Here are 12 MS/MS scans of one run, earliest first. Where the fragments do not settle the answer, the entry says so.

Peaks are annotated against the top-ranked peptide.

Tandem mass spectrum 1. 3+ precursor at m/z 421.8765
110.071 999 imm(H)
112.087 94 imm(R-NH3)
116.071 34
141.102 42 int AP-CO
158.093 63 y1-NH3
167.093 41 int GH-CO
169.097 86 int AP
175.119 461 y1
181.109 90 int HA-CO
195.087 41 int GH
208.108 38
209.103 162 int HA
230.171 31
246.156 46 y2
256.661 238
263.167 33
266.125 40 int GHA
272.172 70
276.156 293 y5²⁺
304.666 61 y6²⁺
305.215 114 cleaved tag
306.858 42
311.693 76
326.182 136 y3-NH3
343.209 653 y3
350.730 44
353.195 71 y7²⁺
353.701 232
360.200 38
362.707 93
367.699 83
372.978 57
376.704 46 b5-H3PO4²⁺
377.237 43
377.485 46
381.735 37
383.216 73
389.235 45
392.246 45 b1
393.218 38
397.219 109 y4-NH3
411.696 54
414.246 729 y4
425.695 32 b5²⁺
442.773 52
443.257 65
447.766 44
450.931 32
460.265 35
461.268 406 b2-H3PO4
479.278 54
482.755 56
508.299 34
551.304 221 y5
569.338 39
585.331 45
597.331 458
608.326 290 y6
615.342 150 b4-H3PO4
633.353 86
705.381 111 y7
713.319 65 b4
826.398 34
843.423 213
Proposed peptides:
1) (tmtpro)-SS(ph)PGHAPAR [98%]
Calculated mass: 1262.6093 Da
Error: -1.3 ppm

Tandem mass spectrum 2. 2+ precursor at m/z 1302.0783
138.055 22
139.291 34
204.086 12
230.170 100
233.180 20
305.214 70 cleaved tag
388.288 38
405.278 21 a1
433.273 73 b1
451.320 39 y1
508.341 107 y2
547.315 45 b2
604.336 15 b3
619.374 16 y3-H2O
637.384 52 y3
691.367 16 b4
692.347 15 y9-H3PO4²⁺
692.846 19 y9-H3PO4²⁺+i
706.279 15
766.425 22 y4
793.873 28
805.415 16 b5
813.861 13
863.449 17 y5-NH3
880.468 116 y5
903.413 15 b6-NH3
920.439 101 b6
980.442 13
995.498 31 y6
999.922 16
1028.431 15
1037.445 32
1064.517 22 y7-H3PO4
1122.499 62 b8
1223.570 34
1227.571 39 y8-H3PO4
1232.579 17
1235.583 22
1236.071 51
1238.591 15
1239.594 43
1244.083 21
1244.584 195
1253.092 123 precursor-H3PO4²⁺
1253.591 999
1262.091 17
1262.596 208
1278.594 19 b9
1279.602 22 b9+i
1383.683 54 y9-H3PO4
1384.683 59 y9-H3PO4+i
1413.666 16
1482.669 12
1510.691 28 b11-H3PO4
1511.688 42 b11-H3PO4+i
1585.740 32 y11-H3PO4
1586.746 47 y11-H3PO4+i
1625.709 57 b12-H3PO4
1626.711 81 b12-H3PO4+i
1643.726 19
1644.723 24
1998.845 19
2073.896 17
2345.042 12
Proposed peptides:
1) (tmtpro)-QNGSNDSDRYS(ph)DNEEGK(tmtpro) [99%]
Calculated mass: 2602.1430 Da
Error: -0.4 ppm

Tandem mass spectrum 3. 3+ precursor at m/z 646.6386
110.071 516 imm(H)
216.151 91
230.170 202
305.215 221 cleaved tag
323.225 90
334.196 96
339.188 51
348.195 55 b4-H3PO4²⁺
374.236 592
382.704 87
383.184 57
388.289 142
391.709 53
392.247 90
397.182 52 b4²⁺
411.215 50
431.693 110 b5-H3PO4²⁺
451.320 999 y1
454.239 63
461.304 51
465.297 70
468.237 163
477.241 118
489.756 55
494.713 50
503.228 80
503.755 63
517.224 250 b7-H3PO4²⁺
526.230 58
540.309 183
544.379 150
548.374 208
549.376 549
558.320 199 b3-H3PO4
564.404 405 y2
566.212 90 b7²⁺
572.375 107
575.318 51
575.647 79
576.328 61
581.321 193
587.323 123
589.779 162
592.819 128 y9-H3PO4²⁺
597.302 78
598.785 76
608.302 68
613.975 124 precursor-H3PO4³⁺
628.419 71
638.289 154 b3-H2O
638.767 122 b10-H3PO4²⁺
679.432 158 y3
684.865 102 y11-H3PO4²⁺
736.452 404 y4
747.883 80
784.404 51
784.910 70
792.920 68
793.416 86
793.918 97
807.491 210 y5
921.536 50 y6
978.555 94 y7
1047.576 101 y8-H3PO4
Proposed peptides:
1) (tmtpro)-S(ph)PSHS(ph)GNAGDLK(tmtpro) [98%]
Calculated mass: 1936.8942 Da
Error: -0.1 ppm

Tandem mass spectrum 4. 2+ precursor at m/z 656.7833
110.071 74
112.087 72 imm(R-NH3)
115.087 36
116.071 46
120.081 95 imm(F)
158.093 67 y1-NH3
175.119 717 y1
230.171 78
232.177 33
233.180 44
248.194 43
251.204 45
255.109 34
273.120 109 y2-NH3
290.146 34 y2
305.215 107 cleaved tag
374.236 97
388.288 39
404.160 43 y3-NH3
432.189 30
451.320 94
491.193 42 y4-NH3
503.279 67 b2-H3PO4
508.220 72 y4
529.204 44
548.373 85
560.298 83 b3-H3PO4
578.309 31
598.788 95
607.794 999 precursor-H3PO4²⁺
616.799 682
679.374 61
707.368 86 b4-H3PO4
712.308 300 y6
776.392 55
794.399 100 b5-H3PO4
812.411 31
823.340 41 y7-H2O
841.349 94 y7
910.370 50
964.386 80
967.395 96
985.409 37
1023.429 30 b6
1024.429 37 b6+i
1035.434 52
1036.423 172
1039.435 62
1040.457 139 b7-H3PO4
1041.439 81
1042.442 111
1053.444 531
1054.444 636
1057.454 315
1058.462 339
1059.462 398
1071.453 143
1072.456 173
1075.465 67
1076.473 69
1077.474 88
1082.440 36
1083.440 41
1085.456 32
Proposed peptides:
1) (tmtpro)-S(ph)EGFSMDR [99%]
Calculated mass: 1311.5491 Da
Error: +2.2 ppm

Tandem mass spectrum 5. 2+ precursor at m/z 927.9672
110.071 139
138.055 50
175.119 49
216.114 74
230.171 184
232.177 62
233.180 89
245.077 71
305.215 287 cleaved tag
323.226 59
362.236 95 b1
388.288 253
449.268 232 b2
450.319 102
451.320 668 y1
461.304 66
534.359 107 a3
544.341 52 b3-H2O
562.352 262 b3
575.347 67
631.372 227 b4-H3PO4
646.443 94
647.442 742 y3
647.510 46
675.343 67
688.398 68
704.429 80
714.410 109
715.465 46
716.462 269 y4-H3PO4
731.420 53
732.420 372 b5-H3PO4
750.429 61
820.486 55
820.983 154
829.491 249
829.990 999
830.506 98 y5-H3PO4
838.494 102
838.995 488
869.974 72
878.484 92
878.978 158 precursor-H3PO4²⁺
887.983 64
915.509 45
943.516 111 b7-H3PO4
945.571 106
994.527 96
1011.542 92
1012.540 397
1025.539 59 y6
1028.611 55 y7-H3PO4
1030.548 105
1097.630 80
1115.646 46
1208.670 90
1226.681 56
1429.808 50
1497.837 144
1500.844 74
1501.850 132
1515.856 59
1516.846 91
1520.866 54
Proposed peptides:
1) (tmtpro)-GSIS(ph)TPNS(ph)PVK(tmtpro) [90%]
2) (tmtpro)-GSIST(ph)PNS(ph)PVK(tmtpro) [5%]
Calculated mass: 1853.9186 Da
Error: +0.6 ppm

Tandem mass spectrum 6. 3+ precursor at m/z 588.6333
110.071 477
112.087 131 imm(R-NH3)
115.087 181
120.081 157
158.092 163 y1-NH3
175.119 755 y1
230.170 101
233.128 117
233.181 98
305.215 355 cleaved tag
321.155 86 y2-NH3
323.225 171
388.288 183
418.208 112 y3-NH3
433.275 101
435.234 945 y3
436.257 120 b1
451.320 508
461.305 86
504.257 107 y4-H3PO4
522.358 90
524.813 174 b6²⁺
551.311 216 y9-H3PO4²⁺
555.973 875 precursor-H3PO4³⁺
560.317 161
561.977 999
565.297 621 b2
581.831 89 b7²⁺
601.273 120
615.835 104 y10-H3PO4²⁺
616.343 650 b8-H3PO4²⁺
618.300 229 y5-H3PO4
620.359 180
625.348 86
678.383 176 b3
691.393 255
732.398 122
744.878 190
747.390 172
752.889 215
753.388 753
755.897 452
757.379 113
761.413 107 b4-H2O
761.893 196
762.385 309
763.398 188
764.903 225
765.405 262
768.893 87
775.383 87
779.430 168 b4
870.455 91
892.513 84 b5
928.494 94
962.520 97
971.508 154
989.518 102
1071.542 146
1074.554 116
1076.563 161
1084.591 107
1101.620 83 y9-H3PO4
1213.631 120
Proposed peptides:
1) (tmtpro)-MEITIRNS(ph)PYR [99%]
Calculated mass: 1762.8762 Da
Error: +1.1 ppm

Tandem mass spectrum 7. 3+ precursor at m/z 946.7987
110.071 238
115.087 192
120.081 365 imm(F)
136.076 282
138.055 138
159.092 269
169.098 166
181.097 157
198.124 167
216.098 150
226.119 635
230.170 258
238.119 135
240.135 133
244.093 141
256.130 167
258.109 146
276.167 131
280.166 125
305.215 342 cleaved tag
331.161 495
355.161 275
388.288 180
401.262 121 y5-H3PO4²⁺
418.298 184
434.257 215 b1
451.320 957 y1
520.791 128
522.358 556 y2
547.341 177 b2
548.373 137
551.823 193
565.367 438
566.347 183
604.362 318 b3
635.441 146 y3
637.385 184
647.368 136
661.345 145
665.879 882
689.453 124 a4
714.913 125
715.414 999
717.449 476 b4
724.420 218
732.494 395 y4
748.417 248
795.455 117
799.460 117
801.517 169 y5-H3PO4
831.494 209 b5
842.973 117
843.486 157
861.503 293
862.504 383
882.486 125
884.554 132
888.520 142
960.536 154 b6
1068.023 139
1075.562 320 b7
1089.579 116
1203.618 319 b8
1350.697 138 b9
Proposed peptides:
1) (tmtpro)-EIGINEDQFQEAC(cam)TS(ph)PLAK(tmtpro) [98%]
Calculated mass: 2837.3804 Da
Error: -2.1 ppm

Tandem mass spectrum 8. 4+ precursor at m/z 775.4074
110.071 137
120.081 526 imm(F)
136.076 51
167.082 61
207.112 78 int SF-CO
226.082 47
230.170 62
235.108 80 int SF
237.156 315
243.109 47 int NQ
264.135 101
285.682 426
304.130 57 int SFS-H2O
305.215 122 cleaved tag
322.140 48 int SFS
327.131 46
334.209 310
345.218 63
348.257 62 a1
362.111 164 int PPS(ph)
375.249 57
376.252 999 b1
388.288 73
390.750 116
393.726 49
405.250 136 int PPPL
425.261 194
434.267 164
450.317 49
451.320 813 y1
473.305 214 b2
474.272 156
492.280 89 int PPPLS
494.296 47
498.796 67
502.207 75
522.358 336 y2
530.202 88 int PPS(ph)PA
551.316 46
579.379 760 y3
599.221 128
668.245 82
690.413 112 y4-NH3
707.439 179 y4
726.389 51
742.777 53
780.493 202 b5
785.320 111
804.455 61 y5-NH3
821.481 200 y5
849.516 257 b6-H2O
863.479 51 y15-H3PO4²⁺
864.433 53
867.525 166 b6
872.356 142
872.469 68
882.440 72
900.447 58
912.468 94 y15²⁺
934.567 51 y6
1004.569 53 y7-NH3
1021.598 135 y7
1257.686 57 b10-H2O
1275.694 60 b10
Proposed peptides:
1) (tmtpro)-APPPLSFSSSPPS(ph)PASSVSLNQGAK(tmtpro) [65%]
2) (tmtpro)-APPPLSFSSSPPSPAS(ph)SVSLNQGAK(tmtpro) [15%]
3) (tmtpro)-APPPLSFSSSPPSPASS(ph)VSLNQGAK(tmtpro) [15%]

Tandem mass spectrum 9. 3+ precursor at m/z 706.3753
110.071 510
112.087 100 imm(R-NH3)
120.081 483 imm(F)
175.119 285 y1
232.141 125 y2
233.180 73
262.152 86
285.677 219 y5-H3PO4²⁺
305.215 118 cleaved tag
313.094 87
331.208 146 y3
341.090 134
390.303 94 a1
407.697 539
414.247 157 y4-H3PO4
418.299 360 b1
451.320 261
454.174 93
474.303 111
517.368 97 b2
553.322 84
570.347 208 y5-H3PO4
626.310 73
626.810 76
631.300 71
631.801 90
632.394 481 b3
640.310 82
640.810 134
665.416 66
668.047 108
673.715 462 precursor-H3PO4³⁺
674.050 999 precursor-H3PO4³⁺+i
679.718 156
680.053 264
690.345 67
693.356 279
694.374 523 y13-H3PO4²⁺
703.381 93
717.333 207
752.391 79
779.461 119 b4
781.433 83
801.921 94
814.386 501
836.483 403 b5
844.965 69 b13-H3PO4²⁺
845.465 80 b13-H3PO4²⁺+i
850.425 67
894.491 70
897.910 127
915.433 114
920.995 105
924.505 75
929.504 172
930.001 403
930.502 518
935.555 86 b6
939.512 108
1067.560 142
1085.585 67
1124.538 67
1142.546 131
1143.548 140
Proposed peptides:
1) (tmtpro)-LVDFGVSAQLDRT(ph)VGR [99%]
Calculated mass: 2116.1003 Da
Error: +1.8 ppm

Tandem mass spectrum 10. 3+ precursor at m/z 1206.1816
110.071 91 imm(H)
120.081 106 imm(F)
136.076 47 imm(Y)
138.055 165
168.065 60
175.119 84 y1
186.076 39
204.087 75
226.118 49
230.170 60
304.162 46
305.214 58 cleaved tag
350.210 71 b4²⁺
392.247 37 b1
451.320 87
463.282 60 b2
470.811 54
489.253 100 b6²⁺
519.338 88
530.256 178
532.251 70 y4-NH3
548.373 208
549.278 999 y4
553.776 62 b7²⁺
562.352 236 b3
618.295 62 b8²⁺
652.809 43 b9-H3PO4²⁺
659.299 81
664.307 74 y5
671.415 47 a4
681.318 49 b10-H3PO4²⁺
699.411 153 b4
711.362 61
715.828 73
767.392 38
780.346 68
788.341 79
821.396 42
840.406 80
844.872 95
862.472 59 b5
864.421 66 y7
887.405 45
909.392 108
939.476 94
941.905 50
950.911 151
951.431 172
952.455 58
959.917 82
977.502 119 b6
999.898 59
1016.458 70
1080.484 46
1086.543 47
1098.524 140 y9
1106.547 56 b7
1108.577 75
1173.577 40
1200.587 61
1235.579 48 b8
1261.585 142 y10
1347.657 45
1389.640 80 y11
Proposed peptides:
1) (tmtpro)-SAVHYDEES(ph)GSEEET(ph)LQYFSTVDPNYR [50%]
2) (tmtpro)-SAVHYDEES(ph)GS(ph)EEETLQYFSTVDPNYR [40%]

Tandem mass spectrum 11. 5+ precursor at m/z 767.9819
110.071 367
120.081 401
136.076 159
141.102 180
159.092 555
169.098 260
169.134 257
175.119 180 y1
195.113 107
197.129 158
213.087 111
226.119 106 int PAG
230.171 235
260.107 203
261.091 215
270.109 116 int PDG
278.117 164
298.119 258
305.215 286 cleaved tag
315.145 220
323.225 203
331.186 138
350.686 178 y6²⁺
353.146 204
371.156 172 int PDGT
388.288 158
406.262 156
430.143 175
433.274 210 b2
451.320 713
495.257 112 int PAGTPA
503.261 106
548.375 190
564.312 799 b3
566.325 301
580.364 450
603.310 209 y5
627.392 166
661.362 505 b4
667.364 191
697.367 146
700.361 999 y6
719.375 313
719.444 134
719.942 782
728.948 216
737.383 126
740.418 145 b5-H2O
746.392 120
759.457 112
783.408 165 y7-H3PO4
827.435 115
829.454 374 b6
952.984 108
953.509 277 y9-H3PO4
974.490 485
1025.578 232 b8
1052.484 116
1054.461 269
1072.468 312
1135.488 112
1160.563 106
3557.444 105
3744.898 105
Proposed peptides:
1) (tmtpro)-GAMPPAPVPAGTPAPPGPATMMPDGTLGLT(ph)PPTTER [85%]
Calculated mass: 3834.8720 Da
Error: +0.3 ppm

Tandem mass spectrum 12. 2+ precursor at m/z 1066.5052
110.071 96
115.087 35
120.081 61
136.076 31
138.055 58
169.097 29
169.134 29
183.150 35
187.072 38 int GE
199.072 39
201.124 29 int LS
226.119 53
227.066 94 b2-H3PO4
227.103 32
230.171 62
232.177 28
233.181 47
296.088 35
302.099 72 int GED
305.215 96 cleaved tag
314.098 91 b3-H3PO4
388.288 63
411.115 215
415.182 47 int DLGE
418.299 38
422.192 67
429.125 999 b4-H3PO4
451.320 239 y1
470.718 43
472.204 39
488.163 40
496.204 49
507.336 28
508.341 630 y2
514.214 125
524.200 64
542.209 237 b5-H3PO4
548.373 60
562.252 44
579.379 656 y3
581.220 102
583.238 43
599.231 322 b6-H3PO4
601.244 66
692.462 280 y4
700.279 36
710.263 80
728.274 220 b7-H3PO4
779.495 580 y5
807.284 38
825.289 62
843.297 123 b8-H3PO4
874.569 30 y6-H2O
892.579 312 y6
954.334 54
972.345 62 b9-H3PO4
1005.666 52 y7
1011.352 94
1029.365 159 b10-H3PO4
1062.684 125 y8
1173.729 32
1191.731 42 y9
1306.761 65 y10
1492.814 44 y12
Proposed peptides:
1) (ac)-S(ph)DSDLGEDEGLLSLAGK(tmtpro) [65%]
2) (ac)-SDS(ph)DLGEDEGLLSLAGK(tmtpro) [30%]

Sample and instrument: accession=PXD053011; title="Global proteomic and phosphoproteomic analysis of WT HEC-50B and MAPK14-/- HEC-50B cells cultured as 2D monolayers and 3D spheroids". Sample source (organism): Homo sapiens. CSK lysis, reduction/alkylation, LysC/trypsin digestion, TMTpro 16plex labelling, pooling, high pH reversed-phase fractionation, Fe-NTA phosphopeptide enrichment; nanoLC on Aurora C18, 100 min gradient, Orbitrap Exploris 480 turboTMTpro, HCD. Sample details: strain: HEC-50B; material: cells; time: 12 days culture; extract: phosphopeptides (Fe-NTA enrichment); mixed conditions: wild type and MAPK14 knockout, 2D monolayer and 3D spheroid; fraction: 4. The protease here was trypsin. Mass spectrometer Orbitrap Exploris 480, fragmentation HCD.